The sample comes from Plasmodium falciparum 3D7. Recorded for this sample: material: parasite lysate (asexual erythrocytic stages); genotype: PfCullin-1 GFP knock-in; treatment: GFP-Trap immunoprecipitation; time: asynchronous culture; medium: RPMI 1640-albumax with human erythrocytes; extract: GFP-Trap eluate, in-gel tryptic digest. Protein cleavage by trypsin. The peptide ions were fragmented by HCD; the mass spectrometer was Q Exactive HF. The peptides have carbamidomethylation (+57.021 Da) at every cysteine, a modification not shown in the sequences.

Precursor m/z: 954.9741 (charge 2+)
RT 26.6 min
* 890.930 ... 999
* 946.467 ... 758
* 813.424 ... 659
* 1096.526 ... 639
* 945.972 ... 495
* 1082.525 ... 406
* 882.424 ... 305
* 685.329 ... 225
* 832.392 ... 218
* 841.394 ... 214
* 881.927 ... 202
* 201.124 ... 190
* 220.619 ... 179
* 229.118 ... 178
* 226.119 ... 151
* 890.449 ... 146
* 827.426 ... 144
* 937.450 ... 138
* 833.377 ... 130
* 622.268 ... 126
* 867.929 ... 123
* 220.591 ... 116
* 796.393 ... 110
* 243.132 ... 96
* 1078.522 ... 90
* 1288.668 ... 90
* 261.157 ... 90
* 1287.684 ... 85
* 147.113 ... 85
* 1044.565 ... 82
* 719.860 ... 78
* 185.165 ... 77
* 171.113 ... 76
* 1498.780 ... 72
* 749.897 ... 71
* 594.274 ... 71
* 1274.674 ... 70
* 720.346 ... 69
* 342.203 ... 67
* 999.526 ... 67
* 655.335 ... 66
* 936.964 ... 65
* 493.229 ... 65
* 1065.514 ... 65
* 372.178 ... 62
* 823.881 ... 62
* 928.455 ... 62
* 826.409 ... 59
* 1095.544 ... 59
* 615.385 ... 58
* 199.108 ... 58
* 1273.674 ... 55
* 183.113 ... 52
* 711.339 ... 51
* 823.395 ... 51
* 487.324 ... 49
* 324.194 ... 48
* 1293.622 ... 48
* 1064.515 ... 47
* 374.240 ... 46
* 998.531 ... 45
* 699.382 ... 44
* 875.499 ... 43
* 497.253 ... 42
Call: no confident match
Measured neutral mass: 1907.934 Da